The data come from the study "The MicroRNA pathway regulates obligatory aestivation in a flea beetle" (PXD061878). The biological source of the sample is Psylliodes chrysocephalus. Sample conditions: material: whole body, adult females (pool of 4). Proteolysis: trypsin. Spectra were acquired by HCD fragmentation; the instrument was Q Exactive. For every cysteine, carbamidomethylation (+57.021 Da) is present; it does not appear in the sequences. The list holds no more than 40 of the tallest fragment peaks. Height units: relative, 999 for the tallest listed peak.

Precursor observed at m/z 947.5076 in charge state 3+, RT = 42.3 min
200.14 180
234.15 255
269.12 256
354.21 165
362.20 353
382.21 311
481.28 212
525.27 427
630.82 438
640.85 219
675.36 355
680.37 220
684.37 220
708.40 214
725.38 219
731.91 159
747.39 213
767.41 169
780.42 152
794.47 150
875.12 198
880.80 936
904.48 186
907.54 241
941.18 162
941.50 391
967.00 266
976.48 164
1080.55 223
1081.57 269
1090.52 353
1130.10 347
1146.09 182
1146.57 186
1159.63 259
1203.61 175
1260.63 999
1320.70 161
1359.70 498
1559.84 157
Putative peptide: KAPGS(+27.99)IVNISSQASLVGLNNHTVYGASK
Certainty: speculative
Close rivals: K(+27.99)APGSIVNISSQASLVGLNNHTVYGASK (speculative); (+27.99)-KAPGSIVNISSQASLVGLNNHTVYGASK (speculative)
Positional isomers that this scan does not fully resolve.
Organism: Psylliodes chrysocephalus
Fragment matches, assuming the first:
b2: 200.14
y2: 234.15
b4: 354.21
y4: 362.20
y5: 525.27
y12 2+: 630.82
y7: 725.38
y15 2+: 780.42
prec-H2O 3+: 941.50
y19 2+: 967.00
y9: 976.48
y21 2+: 1080.55
y10: 1090.52
y22 2+: 1130.10
y11: 1203.61
y12: 1260.63
y13: 1359.70
y15: 1559.84